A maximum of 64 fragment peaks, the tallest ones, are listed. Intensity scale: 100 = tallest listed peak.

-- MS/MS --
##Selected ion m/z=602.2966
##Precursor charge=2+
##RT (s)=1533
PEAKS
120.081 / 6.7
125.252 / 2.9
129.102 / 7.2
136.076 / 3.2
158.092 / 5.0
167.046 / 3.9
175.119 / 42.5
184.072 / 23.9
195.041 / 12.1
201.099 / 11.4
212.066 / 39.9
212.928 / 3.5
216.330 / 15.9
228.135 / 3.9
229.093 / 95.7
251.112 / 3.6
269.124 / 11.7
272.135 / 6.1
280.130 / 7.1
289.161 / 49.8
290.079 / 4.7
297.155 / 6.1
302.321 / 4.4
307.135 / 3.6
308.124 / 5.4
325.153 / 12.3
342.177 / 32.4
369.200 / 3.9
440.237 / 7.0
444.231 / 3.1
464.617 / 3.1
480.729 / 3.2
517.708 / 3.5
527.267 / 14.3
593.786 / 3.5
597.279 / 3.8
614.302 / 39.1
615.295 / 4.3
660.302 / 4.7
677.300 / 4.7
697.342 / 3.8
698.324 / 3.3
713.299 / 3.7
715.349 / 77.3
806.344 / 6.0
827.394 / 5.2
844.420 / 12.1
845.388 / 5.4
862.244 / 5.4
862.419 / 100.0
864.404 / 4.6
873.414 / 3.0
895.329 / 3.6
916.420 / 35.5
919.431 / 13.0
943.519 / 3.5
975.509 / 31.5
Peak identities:
* 175.12 = y1 +R
* 369.20 = y3 +GH
* 440.24 = y4 +A
* 527.27 = y5 +S
* 614.30 = y6 +S
* 715.35 = y7 +T
* 862.42 = y8 +F
* 975.51 = y9 +L
* 229.09 = b2 +NN
* 342.18 = b3 +L
* 158.09 = y1-NH3
* 597.28 = y6-NH3
* 697.34 = y7-H2O
* 698.32 = y7-NH3
* 845.39 = y8-NH3
* 212.07 = b2-NH3
* 325.15 = b3-NH3
* 660.30 = b6-NH3
* 201.10 = a2
* 593.79 = prec-NH3^2
* 228.14 = int. NL
* 120.08 = imm. F
ID: NNLFTSSAGHR
Reliability: high, 99%
Modifications: none
Elemental formula: C50H78N18O17
Calculated monoisotopic mass: 1202.5792 Da
Precursor error: -0.5 ppm
Share of listed intensity explained: 65%
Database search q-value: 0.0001
Taxon: Mus musculus
Measured neutral mass: 1202.579 Da
Residues whose order the peaks leave open: G9-H10

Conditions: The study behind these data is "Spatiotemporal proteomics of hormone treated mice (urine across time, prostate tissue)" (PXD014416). The analysed material came from Mus musculus. Peptides were generated by digestion with trypsin. The spectra come from Q Exactive, and fragmentation was by HCD.